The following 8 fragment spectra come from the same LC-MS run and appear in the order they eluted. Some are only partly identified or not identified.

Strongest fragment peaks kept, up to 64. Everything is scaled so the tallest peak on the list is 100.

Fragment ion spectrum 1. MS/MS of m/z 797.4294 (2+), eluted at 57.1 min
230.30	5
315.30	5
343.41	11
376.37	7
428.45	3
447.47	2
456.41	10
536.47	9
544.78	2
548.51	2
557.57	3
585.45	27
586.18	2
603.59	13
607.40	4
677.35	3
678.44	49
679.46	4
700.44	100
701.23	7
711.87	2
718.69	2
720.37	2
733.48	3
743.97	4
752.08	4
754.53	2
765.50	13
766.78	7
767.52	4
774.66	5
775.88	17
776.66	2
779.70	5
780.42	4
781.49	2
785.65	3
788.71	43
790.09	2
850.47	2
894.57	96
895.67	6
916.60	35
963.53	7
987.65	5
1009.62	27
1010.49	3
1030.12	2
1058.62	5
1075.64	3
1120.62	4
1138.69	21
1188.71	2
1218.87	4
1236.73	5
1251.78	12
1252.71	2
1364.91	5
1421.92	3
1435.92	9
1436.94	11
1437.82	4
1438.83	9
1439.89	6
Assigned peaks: {"y1": 376.37, "y2": 536.47, "y3": 607.40, "y4": 678.44, "y6": 894.57, "y7": 1009.62, "y8": 1138.69, "y9": 1251.78, "b1": 343.41, "b2": 456.41, "b3": 585.45, "b4": 700.44, "b6": 916.60, "b7": 987.65, "b8": 1058.62, "y8-H2O": 1120.62, "a1": 315.30, "a2": 428.45, "a3": 557.57, "prec-H2O^2+": 788.71, "y4 13C": 679.46, "y6 13C": 895.67, "y7 13C": 1010.49, "y9 13C": 1252.71}
Candidate sequences:
1. [+229.1629]-LIEN[+0.9840]TDAAC[+57.0215]K[+229.1629], almost certain
Mods: a TMT 6/10/11-plex tag on the N-terminus, deamidation on N4, carbamidomethylation on C9 and a TMT 6/10/11-plex tag on K10
Formula: C62[13C]8H118N14[15N]2O23S
Error: -2.7 ppm
Explained intensity: 72%
Neutral mass: 1592.844 Da

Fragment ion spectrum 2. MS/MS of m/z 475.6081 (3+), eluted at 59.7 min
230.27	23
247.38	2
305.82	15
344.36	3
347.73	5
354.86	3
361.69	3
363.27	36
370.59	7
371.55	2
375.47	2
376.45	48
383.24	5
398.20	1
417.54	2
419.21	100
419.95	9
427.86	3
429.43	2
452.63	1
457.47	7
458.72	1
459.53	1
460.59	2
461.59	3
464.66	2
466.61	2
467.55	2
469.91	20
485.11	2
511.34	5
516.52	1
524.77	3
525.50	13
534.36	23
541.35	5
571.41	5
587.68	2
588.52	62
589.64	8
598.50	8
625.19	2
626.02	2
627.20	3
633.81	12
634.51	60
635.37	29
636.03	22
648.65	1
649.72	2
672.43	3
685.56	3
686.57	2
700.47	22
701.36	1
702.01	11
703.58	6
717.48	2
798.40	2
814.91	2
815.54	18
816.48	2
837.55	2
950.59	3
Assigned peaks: {"y1": 376.45, "y3": 588.52, "y4^2+": 363.27, "y5^2+": 427.86, "y7^2+": 541.35, "b1": 344.36, "b3": 571.41, "b4": 700.47, "b5": 837.55, "b5^2+": 419.21, "b6": 950.59, "b7^2+": 525.50, "a2": 429.43, "prec-H2O^3+": 469.91, "y3 13C": 589.64, "b4 13C": 701.36}
Candidate sequences:
1. [+229.1629]-NINEDIVK[+229.1629] and a sodium ion in place of a proton (+21.982 Da), position not fixed by the fragments, highly likely
Neutral mass: 1423.802 Da

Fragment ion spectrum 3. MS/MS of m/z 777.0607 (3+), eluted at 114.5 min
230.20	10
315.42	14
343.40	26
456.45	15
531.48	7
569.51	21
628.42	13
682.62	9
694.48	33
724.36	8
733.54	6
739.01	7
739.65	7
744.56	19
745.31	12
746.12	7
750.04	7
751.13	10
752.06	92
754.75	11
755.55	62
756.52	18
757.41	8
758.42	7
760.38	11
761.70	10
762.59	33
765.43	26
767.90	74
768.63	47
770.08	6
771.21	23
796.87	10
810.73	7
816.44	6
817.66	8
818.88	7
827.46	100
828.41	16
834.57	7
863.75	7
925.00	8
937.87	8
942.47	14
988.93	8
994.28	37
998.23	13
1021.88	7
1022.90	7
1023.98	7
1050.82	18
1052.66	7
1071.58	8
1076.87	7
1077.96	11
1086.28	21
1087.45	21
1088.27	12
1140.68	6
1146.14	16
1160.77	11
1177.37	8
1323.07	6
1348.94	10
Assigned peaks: none
Candidate sequences: no peptide assigned
Neutral mass: 2328.160 Da

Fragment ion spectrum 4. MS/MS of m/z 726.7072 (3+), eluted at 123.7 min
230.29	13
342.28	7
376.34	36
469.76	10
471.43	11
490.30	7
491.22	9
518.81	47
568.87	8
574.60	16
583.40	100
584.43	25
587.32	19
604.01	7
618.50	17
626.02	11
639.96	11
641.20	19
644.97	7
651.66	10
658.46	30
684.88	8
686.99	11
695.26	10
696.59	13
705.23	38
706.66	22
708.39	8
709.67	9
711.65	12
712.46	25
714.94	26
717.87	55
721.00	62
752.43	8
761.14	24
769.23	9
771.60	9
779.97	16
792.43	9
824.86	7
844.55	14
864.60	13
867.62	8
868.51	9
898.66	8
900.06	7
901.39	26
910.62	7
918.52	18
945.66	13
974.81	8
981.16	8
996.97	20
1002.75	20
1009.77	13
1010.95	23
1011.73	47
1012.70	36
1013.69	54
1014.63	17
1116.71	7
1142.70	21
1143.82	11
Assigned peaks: {"y5": 658.46, "y8^2+": 518.81, "y9^2+": 583.40, "y10^2+": 641.20, "y14^2+": 918.52, "b2": 471.43, "b4": 712.46, "b5": 898.66, "b6": 1013.69, "b7": 1142.70, "b10^2+": 761.14, "b11^2+": 824.86, "b13^2+": 945.66, "b14^2+": 1002.75, "y6-NH3": 792.43, "prec-H2O^3+": 721.00, "b6 13C": 1014.63, "b7 13C": 1143.82}
Candidate sequences:
1. [+229.1629]-IQIQWDEVQEQLQNR with a sodium ion in place of a proton (+21.982 Da); the site is not settled, highly likely
Neutral mass: 2177.100 Da

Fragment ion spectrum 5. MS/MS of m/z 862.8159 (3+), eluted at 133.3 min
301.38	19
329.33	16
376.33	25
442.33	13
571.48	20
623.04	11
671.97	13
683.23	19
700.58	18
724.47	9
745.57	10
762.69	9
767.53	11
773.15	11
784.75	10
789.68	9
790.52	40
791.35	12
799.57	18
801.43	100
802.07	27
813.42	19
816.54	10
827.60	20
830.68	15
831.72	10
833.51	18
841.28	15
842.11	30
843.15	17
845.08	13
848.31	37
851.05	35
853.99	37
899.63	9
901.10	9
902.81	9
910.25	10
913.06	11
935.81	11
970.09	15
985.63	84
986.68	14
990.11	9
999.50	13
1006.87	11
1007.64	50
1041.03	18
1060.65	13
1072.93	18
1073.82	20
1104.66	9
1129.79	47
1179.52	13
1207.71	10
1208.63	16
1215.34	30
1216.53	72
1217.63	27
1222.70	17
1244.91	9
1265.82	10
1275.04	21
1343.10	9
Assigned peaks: {"y1": 376.33, "y4": 767.53, "y8": 1244.91, "y8^2+": 623.04, "y9^2+": 801.43, "y15^2+": 1129.79, "b1": 329.33, "b2": 442.33, "b3": 571.48, "b4": 700.58, "b5": 799.57, "b7": 985.63, "b8^2+": 671.97, "b10^2+": 784.75, "b14^2+": 1041.03, "a1": 301.38, "b7 13C": 986.68}
Candidate sequences:
1. [+229.1629]-VLEEVADK[+229.1629]PQTEFLMK[+229.1629] + a sodium ion in place of a proton (+21.982 Da) (site open), highly likely
Neutral mass: 2585.426 Da

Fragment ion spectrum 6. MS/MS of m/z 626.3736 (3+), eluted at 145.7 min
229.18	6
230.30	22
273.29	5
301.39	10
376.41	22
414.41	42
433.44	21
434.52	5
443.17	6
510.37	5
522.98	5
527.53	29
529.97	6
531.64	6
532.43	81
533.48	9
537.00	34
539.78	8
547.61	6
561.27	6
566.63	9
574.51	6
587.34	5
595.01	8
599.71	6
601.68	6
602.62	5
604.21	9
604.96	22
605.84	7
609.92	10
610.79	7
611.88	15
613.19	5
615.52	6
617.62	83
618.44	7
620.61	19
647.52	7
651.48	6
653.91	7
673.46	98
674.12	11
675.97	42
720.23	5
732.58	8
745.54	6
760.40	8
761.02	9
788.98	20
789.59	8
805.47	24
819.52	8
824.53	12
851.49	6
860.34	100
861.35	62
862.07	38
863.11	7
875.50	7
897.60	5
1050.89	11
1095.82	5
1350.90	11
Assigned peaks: {"y1": 376.41, "y2": 433.44, "y3": 532.43, "y11": 1350.90, "y11^2+": 675.97, "y12^2+": 732.58, "y13^2+": 788.98, "b1": 301.39, "b2": 414.41, "b3": 527.53, "b8": 1050.89, "b10^2+": 604.96, "b11^2+": 673.46, "y4-H2O": 651.48, "a1": 273.29, "prec-H2O^3+": 620.61, "y2 13C": 434.52, "y3 13C": 533.48}
Candidate sequences:
1. [+229.1629]-ALIPLALEGTDVGK[+229.1629] plus a sodium ion in place of a proton (+21.982 Da), site not determined, highly likely
Neutral mass: 1876.099 Da

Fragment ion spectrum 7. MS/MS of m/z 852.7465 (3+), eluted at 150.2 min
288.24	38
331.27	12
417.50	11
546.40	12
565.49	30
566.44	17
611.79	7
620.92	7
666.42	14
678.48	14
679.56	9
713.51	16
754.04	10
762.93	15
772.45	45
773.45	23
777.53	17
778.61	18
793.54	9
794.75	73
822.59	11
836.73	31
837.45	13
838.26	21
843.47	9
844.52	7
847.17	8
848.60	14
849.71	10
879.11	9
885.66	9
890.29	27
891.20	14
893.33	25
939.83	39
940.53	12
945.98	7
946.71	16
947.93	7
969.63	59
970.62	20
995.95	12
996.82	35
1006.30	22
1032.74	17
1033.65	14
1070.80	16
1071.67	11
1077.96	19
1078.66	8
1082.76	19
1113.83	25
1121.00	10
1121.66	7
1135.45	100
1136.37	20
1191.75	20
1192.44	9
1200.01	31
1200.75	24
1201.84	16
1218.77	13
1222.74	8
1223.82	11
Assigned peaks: none
Candidate sequences: no peptide assigned
Neutral mass: 2555.218 Da

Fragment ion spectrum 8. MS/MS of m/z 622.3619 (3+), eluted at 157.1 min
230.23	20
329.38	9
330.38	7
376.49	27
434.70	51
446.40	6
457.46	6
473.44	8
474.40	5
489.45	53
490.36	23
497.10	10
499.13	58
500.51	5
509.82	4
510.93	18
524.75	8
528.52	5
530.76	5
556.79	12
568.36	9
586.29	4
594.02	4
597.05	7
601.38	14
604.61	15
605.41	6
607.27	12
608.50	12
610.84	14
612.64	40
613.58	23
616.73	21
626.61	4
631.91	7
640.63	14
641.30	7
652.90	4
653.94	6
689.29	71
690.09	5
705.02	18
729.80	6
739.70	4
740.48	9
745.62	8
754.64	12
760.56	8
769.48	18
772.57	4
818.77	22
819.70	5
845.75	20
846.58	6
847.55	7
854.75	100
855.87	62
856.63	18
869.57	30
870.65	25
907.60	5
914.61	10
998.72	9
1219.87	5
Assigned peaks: {"y1": 376.49, "y2": 489.45, "y3": 626.61, "y4": 754.64, "y6^2+": 499.13, "y10^2+": 705.02, "b1": 329.38, "b2": 457.46, "b5": 740.48, "b6": 869.57, "b7": 998.72, "b8^2+": 556.79, "b10^2+": 689.29, "b11^2+": 745.62, "a3": 528.52, "prec-H2O^3+": 616.73, "y2 13C": 490.36}
Candidate sequences:
1. [+229.1629]-VQVALEELQDLK[+229.1629] with a sodium ion in place of a proton (+21.982 Da) (unlocalised), highly likely
Neutral mass: 1864.064 Da

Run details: Organism of origin: Mus musculus. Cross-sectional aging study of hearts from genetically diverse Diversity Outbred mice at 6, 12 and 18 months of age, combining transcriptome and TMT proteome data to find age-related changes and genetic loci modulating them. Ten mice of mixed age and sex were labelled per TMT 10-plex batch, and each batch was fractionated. Whole hearts lysed in SDS buffer, reduced/alkylated, methanol/chloroform precipitated, Lys-C/trypsin digested, TMT 10-plex labelled, basic reversed-phase fractionated into 24 fractions, LC-MS/MS on Orbitrap Fusion. The sample: strain: Diversity Outbred; material: heart; mixed in run: 10 mice of ages 6, 12 and 18 months, both sexes. enzyme=trypsin. The measurements used Orbitrap Fusion as the mass spectrometer and CID for fragmentation. Fragment tolerance: 0.5 m/z.